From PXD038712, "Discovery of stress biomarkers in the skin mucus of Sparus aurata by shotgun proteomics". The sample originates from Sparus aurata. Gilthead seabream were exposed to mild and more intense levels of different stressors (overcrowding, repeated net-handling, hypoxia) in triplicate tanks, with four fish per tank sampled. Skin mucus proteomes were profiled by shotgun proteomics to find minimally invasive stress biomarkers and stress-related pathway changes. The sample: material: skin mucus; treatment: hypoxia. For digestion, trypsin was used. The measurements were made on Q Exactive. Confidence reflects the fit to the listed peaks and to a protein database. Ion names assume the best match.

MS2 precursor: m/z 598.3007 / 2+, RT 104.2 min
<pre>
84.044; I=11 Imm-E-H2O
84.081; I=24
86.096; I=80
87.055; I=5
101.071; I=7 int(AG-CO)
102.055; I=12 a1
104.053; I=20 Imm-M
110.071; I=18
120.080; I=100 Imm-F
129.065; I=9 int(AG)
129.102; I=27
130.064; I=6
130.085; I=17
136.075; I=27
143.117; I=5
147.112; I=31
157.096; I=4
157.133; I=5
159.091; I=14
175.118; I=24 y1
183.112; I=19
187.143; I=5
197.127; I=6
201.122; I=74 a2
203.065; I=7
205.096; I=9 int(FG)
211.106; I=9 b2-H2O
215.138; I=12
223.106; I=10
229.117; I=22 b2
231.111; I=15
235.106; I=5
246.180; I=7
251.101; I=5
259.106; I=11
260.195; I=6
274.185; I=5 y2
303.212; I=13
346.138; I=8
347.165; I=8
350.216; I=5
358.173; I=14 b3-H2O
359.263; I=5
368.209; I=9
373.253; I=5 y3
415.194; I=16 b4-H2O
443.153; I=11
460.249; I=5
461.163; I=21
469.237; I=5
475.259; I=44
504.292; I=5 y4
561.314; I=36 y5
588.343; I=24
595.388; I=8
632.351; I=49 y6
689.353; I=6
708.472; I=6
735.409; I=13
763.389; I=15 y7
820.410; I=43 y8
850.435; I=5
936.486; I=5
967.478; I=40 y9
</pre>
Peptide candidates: {"EVFGMAGMVVR": "99%"}
Molecular formula: C52H86N14O14S2; Intensity explained: 48%; Backbone bonds with an ion: 9 of 10; From protein: Heterogeneous nuclear ribonucleoprotein M (HNRNPM, A0A671YYM3); Protein positions: 240-250; Observed mass: 1194.587 Da; Stretches of unproven order: E1-V2